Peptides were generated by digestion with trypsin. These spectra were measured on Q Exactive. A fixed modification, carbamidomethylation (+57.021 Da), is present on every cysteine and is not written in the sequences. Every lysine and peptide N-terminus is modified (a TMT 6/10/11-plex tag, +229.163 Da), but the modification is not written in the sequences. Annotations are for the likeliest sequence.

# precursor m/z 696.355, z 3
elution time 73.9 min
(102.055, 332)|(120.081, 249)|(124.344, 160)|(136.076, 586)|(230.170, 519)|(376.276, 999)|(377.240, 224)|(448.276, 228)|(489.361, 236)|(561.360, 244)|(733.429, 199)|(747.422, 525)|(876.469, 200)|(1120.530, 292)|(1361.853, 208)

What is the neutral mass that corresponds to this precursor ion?
2086.043 Da, the result of (m/z minus 1.00728) times 3.

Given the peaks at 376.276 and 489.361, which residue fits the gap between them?
The gap amounts to 113.085; the matching residue is leucine or isoleucine (L/I) at residue mass 113.084.

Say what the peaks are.
- y1 +K, 376.276
- y2 +L, 489.361
- y4 +DE, 733.429
- b1 +F, 377.240
- b2 +A, 448.276
- b3 +I, 561.360
- b5 +AD, 747.422
- b6 +E, 876.469
- b8 +ED, 1120.530
- immonium E, 102.055
- immonium F, 120.081
- immonium Y, 136.076
- tag ion, 230.170

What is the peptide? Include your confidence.
FAIADEEDYADELK
Conf.: 0.99